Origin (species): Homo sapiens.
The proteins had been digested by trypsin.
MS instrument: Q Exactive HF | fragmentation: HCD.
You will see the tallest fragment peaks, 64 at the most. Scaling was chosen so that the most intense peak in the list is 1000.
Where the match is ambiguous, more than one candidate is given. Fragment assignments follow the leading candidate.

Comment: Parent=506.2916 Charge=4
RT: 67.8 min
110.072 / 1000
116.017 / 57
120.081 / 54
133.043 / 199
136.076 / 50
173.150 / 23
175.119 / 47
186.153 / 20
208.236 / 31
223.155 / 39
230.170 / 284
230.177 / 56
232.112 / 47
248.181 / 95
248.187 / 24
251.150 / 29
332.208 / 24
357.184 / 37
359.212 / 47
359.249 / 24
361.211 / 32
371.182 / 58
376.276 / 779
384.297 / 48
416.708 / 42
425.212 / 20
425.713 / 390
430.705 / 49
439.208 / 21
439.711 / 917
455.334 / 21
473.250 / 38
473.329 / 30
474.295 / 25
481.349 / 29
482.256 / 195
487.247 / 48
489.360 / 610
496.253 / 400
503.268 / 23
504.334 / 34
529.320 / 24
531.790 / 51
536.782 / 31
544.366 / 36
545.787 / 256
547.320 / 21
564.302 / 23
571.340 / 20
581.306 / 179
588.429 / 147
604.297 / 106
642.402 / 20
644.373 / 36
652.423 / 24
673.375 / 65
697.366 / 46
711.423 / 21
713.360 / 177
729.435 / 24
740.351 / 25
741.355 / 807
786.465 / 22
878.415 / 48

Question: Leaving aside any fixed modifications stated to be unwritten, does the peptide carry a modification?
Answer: Yes, report a TMT 6/10/11-plex tag on the N-terminus, carbamidomethylation on C11 and a TMT 6/10/11-plex tag on K14.

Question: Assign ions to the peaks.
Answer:
imm. H	110.072
imm. C(cam)	133.043
int(HI-28)	223.155
intact tag	230.170
int(HI)	251.150
b1	359.212
y1-17	359.249
b5^2	371.182
y1	376.276
b6-18^2	430.705
b6^2	439.711
b7-18^2	487.247
y2	489.360
b7^2	496.253
b8-18^2	536.782
b8^2	545.787
b9^2	581.306
y3	588.429
b4	604.297
a5	713.360
b5	741.355
b6	878.415

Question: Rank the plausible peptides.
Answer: [+229.1629]-EMGGHHIVALC[+57.0215]VLK[+229.1629]
Estimated probability: 0.99
Next best: n/a

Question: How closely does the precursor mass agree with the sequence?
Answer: +2.6 ppm, based on a calculated m/z of 506.2903.

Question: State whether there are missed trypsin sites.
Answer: The peptide contains none.